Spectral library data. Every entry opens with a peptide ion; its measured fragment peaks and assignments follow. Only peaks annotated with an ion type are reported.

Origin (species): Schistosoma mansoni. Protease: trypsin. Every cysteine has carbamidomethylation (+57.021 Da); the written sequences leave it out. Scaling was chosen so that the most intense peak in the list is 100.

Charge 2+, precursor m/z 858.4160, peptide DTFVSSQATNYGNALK
[129.103:5] [y1-H2O]
[130.086:5] [y1-NH3]
[147.113:7] [y1]
[187.108:5] [VS internal]
[189.087:5] [a2]
[199.071:14] [b2-H2O]
[216.098:4] [SQ internal]
[217.082:13] [b2]
[219.149:13] [FV-CO internal]
[243.109:4] [GNA internal]
[247.144:6] [FV internal]
[249.124:4] [TF internal]
[260.197:6] [y2]
[331.234:5] [y3]
[334.177:3] [FVS internal]
[346.140:90] [b3-H2O]
[364.150:33] [b3]
[435.223:5] [a4]
[445.277:6] [y4]
[463.219:10] [b4]
[502.298:26] [y5]
[550.252:4] [b5]
[665.361:23] [y6]
[779.404:20] [y7]
[880.452:40] [y8]
[933.475:3] [y9-H2O]
[934.466:3] [y9-NH3]
[951.490:41] [y9]
[1062.523:13] [y10-NH3]
[1079.546:15] [y10]
[1149.556:6] [y11-NH3]
[1166.580:36] [y11]
[1235.605:6] [y12-H2O]
[1236.593:10] [y12-NH3]
[1253.611:100] [y12]
[1352.677:16] [y13]
Probability correct: 0.99

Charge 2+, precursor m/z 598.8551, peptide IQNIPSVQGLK
[84.045:10] [imm(Q-NH3)]
[84.081:12] [imm(K-NH3)]
[86.097:100] [imm(L/I)]
[101.071:5] [imm(Q)]
[129.102:16] [y1-H2O]
[130.086:7] [y1-NH3]
[147.112:11] [y1]
[242.149:15] [b2]
[260.196:9] [y2]
[356.192:9] [b3]
[728.428:26] [y7]
Probability correct: 0.99